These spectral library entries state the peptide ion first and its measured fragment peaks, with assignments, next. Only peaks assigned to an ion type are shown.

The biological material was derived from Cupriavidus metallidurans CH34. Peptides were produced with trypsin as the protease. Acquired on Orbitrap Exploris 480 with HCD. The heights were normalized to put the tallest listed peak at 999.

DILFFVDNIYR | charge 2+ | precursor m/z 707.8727
158.0922 22 y1-NH3
175.1187 155 y1
199.1805 31 internal IL-CO
201.1231 999 a2
219.1494 31 internal FV-CO
227.1761 18 internal IL
229.1178 812 b2
230.0759 29 internal DN
233.1645 167 internal LF-CO
247.1441 22 internal FV
261.1592 119 internal LF
267.1487 78 internal FF-CO
295.1442 53 internal FF
321.1556 64 y2-NH3
329.1444 40 internal VDN
338.1822 67 y2
342.2020 297 b3
362.1702 24 internal FVD
408.2260 27 internal LFF
451.2664 28 y3
476.2127 27 internal FVDN
489.2700 31 b4
548.2796 21 y4-NH3
565.3090 346 y4
663.3133 28 y5-NH3
680.3356 252 y5
762.3712 21 y6-NH3
779.4048 366 y6
909.4439 25 y7-NH3
926.4724 749 y7
1056.5073 18 y8-NH3
1073.5404 590 y8
1186.6254 178 y9
Probability correct: 99%

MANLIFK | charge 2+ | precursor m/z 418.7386
104.0528 999 imm M
120.0805 169 imm F
129.1021 281 y1-H2O
130.0863 129 y1-NH3
147.1126 286 y1
175.0898 400 a2
186.0871 202 internal AN
199.1801 104 internal LI-CO
200.1390 103 internal NL-CO
203.0844 131 b2
227.1751 35 internal LI
228.1338 172 internal NL
276.1704 58 y2-H2O
294.1808 398 y2
299.1710 369 internal ANL
317.1273 91 b3
341.2181 110 internal NLI
402.2163 24 a4
407.2650 119 y3
412.2557 74 internal ANLI
430.2107 26 b4
520.3496 50 y4
617.3662 27 y5-NH3
634.3921 132 y5
688.4008 22 y6-NH3
705.4285 294 y6
Probability correct: 99%